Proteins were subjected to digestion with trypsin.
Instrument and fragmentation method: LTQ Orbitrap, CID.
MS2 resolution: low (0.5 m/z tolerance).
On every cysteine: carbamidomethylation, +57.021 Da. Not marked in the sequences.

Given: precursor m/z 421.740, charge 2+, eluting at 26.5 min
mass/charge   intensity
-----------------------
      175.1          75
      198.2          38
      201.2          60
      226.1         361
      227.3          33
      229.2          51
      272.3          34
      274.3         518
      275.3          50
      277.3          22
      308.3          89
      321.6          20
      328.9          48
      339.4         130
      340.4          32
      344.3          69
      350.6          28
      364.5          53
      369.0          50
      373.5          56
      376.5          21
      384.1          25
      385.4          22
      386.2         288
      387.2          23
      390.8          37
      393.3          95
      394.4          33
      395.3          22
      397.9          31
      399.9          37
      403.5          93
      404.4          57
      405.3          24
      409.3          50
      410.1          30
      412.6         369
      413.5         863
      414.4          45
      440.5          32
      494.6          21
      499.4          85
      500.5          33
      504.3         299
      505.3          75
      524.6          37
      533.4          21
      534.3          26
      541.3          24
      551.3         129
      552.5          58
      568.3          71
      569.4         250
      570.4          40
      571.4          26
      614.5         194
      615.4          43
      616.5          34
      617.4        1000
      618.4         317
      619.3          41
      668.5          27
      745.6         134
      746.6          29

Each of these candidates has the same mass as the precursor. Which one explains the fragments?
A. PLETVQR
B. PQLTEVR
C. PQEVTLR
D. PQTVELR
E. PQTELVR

Candidate B.

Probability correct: 0.99
Annotation: 175.1 = y1 | 274.3 = y2 | 403.5 = y3 | 504.3 = y4 | 617.4 = y5 | 745.6 = y6 | 226.1 = b2 | 339.4 = b3 | 440.5 = b4 | 569.4 = b5 | 668.5 = b6 | 386.2 = y3-NH3 | 551.3 = b5-H2O | 198.2 = a2 | 412.6 = parent-H2O²⁺ | 387.2 = y3-NH3 M+1 | 505.3 = y4 M+1 | 552.5 = b5-H2O M+1 | 570.4 = b5 M+1 | 618.4 = y5 M+1 | 746.6 = y6 M+1